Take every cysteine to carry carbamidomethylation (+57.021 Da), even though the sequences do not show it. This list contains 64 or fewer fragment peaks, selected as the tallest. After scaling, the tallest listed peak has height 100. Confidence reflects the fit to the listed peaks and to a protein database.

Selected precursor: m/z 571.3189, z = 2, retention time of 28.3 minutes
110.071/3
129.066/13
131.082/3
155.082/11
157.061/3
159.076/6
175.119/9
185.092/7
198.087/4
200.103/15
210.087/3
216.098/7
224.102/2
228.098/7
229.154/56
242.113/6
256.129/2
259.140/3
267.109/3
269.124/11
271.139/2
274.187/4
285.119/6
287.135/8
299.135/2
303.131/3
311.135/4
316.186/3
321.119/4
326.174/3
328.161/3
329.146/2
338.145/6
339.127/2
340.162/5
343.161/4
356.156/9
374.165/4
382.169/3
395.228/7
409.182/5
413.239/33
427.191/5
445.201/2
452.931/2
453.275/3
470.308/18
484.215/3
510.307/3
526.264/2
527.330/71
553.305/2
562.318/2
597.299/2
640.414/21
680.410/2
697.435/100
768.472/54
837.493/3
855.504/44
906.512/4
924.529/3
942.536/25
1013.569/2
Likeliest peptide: AGASSAGLGPVVR
Match probability: 99%
Competing matches: none close
Formula: C48H84N16O16
Calculated monoisotopic mass: 1140.6251 Da
Precursor mass error: -1.6 ppm
Share of listed intensity explained: 70%
Backbone bonds with an ion: 10 of 12
Fragment annotation: 175.119 y1 | 274.187 y2 | 470.308 y4 | 527.330 y5 | 640.414 y6 | 697.435 y7 | 768.472 y8 | 855.504 y9 | 942.536 y10 | 1013.569 y11 | 129.066 b2 | 200.103 b3 | 287.135 b4 | 374.165 b5 | 445.201 b6 | 510.307 y5-NH3 | 680.410 y7-NH3 | 837.493 y9-H2O | 924.529 y10-H2O | 269.124 b4-H2O | 356.156 b5-H2O | 427.191 b6-H2O | 484.215 b7-H2O | 597.299 b8-H2O | 259.140 a4 | 562.318 p-H2O^2+ | 131.082 internal AS-CO | 155.082 internal GP | 159.076 internal AS | 198.087 internal GAS-H2O | 216.098 internal GAS | 303.131 internal GASS

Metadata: Conditions of this sample: run type: standard. MS/MS fragmentation: HCD. Material: synthetic peptides.